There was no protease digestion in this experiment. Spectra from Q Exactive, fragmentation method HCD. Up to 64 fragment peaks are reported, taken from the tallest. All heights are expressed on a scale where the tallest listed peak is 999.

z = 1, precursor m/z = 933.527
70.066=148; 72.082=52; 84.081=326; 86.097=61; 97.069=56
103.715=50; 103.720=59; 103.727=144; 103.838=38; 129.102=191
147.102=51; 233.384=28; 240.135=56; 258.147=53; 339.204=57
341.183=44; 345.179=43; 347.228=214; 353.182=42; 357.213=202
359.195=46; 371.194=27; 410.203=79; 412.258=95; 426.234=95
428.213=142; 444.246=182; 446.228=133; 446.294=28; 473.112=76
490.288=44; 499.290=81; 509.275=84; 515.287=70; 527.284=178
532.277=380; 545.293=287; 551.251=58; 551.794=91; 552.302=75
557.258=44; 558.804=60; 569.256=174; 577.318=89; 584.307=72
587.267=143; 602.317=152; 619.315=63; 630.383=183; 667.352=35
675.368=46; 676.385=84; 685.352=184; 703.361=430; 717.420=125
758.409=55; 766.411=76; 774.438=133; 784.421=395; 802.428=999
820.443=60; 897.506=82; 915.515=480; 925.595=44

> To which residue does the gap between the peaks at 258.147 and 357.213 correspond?
A gap of 99.066 fits valine (V), residue mass 99.068.

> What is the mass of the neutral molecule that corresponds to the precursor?
The expression (m/z − 1.00728) × 1 evaluates to 932.520 Da.

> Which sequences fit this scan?
KEVSTGTVL (99%)

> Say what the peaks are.
| m/z | ion |
|---|---|
| 72.082 | Imm-V |
| 84.081 | Imm-K-NH3 |
| 86.097 | Imm-L/I |
| 258.147 | b2 |
| 345.179 | VSTG internal |
| 357.213 | b3 |
| 359.195 | TGTV internal |
| 426.234 | b4-H2O |
| 444.246 | b4 |
| 490.288 | y5 |
| 527.284 | b5-H2O |
| 545.293 | b5 |
| 577.318 | y6 |
| 584.307 | b6-H2O |
| 602.317 | b6 |
| 675.368 | a7 |
| 676.385 | y7 |
| 685.352 | b7-H2O |
| 703.361 | b7 |
| 774.438 | a8 |
| 784.421 | b8-H2O |
| 802.428 | b8 |
| 915.515 | prec-H2O |